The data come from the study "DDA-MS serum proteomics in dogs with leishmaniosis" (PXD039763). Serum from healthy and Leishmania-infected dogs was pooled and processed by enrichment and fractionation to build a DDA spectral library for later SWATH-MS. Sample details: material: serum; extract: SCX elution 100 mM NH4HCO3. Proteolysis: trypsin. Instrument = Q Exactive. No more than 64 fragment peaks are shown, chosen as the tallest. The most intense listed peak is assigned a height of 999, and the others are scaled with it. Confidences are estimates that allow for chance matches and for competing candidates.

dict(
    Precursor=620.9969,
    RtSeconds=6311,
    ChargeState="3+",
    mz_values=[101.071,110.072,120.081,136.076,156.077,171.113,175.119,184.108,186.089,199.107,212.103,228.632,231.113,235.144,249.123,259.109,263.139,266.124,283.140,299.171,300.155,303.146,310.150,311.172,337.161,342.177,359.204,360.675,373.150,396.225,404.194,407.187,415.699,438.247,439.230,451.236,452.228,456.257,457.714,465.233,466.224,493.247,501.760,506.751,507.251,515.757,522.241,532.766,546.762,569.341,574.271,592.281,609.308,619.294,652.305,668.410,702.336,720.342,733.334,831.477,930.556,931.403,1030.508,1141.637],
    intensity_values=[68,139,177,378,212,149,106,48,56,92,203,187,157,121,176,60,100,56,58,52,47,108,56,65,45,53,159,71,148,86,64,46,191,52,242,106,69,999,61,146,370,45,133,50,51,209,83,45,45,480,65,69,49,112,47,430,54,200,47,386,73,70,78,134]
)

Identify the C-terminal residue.
R = arginine.

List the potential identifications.
TPGQAHQPNVYVLPPSR, firm, 99%

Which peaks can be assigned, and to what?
{"Imm-Q": 101.071, "Imm-H": 110.072, "Imm-Y": 136.076, "a2": 171.113, "y1": 175.119, "int(PN-CO)": 184.108, "int(GQ)": 186.089, "b2": 199.107, "int(PN)": 212.103, "y4++": 228.632, "int(VY-CO)": 235.144, "int(VY)": 263.139, "int(HQ)": 266.124, "int(PGQ)": 283.140, "int(PNV)": 311.172, "int(QAH)": 337.161, "y3-NH3": 342.177, "y3": 359.204, "b7++": 360.675, "y4-H2O": 438.247, "y4-NH3": 439.230, "y4": 456.257, "b9-NH3++": 457.714, "b9++": 466.224, "b10-H2O++": 506.751, "b10-H2O++ isotope": 507.251, "b10++": 515.757, "y5": 569.341, "b6-H2O": 574.271, "b6": 592.281, "int(PGQAHQ)": 619.294, "y6": 668.410, "b7-H2O": 702.336, "b7": 720.342, "y7": 831.477, "b10": 1030.508, "y10": 1141.637}

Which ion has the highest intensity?
Peak m/z 456.257 -> y4: the last 4 residues (PPSR), charge 1+.

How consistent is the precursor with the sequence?
The calculated m/z is 620.9954, so the error is +2.5 ppm.

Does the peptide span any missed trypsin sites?
No, none.

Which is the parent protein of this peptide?
Ig-like domain-containing protein (A0A8I3P3U9), residues 362 to 378; the same sequence is also encoded elsewhere (other genes: 6).